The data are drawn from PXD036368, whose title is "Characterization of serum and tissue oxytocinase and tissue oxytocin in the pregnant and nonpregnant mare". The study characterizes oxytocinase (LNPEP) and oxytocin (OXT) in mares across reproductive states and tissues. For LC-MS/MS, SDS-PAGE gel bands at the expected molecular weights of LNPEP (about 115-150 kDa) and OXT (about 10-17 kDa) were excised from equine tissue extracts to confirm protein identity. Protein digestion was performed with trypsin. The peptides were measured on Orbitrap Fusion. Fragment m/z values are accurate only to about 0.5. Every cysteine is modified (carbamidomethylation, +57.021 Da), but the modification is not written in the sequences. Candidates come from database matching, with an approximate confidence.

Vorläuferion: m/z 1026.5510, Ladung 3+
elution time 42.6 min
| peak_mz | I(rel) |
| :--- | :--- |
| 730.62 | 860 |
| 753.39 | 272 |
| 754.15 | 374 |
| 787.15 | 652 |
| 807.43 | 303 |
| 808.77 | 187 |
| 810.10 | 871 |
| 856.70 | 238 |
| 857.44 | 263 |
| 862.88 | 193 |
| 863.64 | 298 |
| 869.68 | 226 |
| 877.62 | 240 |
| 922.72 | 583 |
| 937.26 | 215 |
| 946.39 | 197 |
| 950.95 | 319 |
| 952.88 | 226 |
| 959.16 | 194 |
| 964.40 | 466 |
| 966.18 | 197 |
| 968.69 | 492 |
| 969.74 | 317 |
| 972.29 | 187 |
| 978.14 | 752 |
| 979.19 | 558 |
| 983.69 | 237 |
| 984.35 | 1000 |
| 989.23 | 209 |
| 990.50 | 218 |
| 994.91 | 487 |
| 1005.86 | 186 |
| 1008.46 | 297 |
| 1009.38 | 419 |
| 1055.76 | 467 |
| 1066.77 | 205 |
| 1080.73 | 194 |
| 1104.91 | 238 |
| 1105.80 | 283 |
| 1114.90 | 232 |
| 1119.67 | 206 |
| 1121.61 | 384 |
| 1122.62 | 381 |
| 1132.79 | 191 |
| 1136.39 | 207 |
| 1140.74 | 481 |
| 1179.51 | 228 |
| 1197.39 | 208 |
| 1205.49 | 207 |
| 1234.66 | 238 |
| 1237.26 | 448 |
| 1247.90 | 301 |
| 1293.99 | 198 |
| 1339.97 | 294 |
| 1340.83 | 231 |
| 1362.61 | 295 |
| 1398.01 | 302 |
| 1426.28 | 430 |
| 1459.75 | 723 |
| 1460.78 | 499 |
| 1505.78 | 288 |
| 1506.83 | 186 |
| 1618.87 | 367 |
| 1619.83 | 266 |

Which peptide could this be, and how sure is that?
- KVGDALTLAVGHLDDLPGALSNLSDLHAHK 99%

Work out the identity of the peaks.
807.43 y7; 1121.61 y10; 1234.66 y11; 1459.75 y14; 730.62 y14^2; 787.15 y15^2; 1055.76 y20^2; 1140.74 y22^2; 1197.39 y23^2; 1247.90 y24^2; 1339.97 y26^2; 950.95 y28^3; 968.69 b10; 1505.78 b15; 753.39 b15^2; 1618.87 b16; 810.10 b16^2; 922.72 b19^2; 1136.39 b23^2; 1179.51 b24^2; 1237.26 b25^2; 1293.99 b26^2; 1398.01 b28^2; 1362.61 y13 or b27^2; 969.74 b10 isotope; 1460.78 y14 isotope; 1506.83 b15 isotope; 1619.83 b16 isotope

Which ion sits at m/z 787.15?
The ion observed at m/z 787.15 is y15^2. It represents the last 15 residues (LPGALSNLSDLHAHK), charge 2+.

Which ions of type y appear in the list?
y7, y10, y11, y14, y15, y20, y22, y23, y24, y26 and y28.

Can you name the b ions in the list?
b10, b15, b16, b19, b23, b24, b25, b26 and b28.

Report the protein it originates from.
Hemoglobin subunit alpha (HBA, P01958), residues 62 to 91; number of other genes with the same peptide: 3.